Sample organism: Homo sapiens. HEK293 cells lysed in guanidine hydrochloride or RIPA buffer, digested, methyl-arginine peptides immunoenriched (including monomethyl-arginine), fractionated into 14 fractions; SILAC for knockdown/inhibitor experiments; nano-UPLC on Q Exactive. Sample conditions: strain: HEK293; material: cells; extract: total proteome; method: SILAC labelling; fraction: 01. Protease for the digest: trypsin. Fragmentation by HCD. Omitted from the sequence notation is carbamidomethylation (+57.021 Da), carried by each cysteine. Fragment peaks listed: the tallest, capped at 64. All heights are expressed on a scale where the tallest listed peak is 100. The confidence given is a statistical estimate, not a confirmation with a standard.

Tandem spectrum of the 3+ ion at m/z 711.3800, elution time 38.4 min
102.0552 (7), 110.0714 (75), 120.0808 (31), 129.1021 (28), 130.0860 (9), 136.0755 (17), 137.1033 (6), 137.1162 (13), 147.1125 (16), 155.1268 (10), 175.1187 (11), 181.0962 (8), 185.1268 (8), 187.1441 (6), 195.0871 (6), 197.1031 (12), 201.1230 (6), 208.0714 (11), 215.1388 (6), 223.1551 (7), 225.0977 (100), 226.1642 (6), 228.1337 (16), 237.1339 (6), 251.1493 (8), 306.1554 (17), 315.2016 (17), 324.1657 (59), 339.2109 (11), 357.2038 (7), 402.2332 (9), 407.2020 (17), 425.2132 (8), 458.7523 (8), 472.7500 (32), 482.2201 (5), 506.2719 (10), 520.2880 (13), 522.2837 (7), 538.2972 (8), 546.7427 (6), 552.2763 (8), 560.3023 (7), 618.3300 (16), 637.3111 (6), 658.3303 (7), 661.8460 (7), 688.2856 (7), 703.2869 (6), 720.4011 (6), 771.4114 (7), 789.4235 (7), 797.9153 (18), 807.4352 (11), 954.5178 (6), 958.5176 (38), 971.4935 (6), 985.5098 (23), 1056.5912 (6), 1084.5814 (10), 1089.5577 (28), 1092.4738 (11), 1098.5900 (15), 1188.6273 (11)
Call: SHVTIPTAHVMPSTLGTSPAK (confidence 90%)
Precursor error: +4.0 ppm | Protein: Centrosomal protein of 85 kDa (CEP85, Q6P2H3) | Residues: 85-105 | Organism: Homo sapiens
Identified fragments:
102.0552 7 unassigned
110.0714 75 imm. H
120.0808 31 unassigned
129.1021 28 y1-H2O
130.0860 9 y1-NH3
136.0755 17 unassigned
137.1033 6 unassigned
137.1162 13 unassigned
147.1125 16 y1
155.1268 10 unassigned
175.1187 11 unassigned
181.0962 8 unassigned
185.1268 8 unassigned
187.1441 6 internal TI-CO
195.0871 6 unassigned
197.1031 12 a2
201.1230 6 y2-NH3
208.0714 11 unassigned
215.1388 6 internal TI
223.1551 7 unassigned
225.0977 100 b2
226.1642 6 unassigned
228.1337 16 unassigned
237.1339 6 internal HV
251.1493 8 unassigned
306.1554 17 b3-H2O
315.2016 17 y3
324.1657 59 b3
339.2109 11 unassigned
357.2038 7 unassigned
402.2332 9 y4
407.2020 17 b4-H2O
425.2132 8 b4
458.7523 8 unassigned
472.7500 32 b9²⁺
482.2201 5 unassigned
506.2719 10 internal PTAHV
520.2880 13 b5-H2O
522.2837 7 b10²⁺
538.2972 8 b5
546.7427 6 unassigned
552.2763 8 unassigned
560.3023 7 y6
618.3300 16 unassigned
637.3111 6 internal PTAHVM
658.3303 7 unassigned
661.8460 7 unassigned
688.2856 7 unassigned
703.2869 6 unassigned
720.4011 6 unassigned
771.4114 7 unassigned
789.4235 7 b8-H2O
797.9153 18 y16²⁺
807.4352 11 b8
954.5178 6 y19²⁺
958.5176 38 y10
971.4935 6 unassigned
985.5098 23 unassigned
1056.5912 6 unassigned
1084.5814 10 unassigned
1089.5577 28 y11
1092.4738 11 unassigned
1098.5900 15 unassigned
1188.6273 11 y12